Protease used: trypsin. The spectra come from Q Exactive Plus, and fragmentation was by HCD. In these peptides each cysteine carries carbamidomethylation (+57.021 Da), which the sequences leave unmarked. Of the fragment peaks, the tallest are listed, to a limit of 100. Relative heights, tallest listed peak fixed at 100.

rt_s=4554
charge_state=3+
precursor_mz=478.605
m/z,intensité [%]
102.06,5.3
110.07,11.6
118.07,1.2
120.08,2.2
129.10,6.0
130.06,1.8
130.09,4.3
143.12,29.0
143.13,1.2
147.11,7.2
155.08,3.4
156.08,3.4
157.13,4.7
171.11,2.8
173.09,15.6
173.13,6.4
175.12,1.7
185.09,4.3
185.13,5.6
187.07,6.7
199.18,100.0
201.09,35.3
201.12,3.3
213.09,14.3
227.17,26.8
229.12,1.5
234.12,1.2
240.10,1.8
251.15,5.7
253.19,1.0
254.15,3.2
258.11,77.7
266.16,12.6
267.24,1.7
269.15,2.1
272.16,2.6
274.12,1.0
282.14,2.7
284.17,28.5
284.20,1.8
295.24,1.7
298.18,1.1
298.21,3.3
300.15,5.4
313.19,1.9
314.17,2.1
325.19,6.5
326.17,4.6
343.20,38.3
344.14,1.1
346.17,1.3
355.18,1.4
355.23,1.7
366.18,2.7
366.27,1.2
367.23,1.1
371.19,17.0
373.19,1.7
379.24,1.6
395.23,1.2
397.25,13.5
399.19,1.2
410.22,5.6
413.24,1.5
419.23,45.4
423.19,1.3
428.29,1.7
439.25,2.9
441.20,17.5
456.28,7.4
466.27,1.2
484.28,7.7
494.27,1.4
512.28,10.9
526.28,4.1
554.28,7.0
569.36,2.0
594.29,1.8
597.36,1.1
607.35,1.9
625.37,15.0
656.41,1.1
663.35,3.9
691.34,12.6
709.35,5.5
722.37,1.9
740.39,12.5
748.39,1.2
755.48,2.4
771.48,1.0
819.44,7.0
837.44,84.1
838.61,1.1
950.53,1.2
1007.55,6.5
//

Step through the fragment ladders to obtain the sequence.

The neutral mass is 1432.793 Da for the 3+ precursor at m/z 478.605.

y series, reading in from the C-terminus, initial value water plus a proton (19.018):
y1 147.11: +128.09 = K
y2 284.17: +137.06 = H
y3 397.25: +113.08 = L/I
y4 512.28: +115.03 = D
y5 625.37: +113.09 = L/I
y6 740.39: +115.02 = D
y7 837.44: +97.05 = P
y8 950.53: +113.09 = L/I
y9 1007.55: +57.02 = G
MH+ - last y ion: 426.25 = residues left unassigned

b fragments, read from the N-terminus, starting with one proton (1.007):
b2 227.17: +226.16 = tentatively L/I + L/I
b3 298.21: +71.04 = A
b(n) 484.28: +186.07 = a gap consistent with W, or A + D, or E + G
b(n) 597.36: +113.08 = L/I

From b 298.21, y 1007.55 and the neutral mass: 129.05 = E

Combined: [226.16 Da]AEGLPDLDLHK. These steps give only the mass of each gap. Leu and Ile weigh the same, so both are written L.

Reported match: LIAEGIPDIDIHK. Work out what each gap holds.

Gap 226.16 -> LI (226.168)
Peptide mass: 1432.793 Da (calculated).

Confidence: near certain, 99%
Explained peaks:
102.06 → E immonium
110.07 → H immonium
129.10 → y1-H2O
130.09 → y1-NH3
143.12 → int. GI-CO
147.11 → y1
157.13 → int. IA-CO
171.11 → int. GI
173.09 → int. AE-CO
185.09 → int. PD-CO
185.13 → int. IA
187.07 → int. EG
199.18 → a2
201.09 → int. AE
201.12 → int. DI-CO
213.09 → int. PD
227.17 → b2
229.12 → int. DI
240.10 → int. AEG-H2O
251.15 → int. IH
258.11 → int. AEG
266.16 → y2-H2O
282.14 → int. EGI-H2O
284.17 → y2
298.21 → b3
300.15 → int. EGI
313.19 → y5(2+)
314.17 → int. IAE
326.17 → int. IPD
344.14 → int. DID
366.18 → int. DIH
371.19 → int. IAEG
379.24 → y3-H2O
397.25 → y3
410.22 → y7-H2O(2+)
419.23 → y7(2+)
439.25 → int. IPDI
441.20 → int. PDID
456.28 → a5
466.27 → b5-H2O
484.28 → b5
494.27 → y4-H2O
512.28 → y4
554.28 → int. PDIDI
569.36 → a6
597.36 → b6
607.35 → y5-H2O
625.37 → y5
691.34 → int. PDIDIH
740.39 → y6
819.44 → y7-H2O
837.44 → y7
950.53 → y8
1007.55 → y9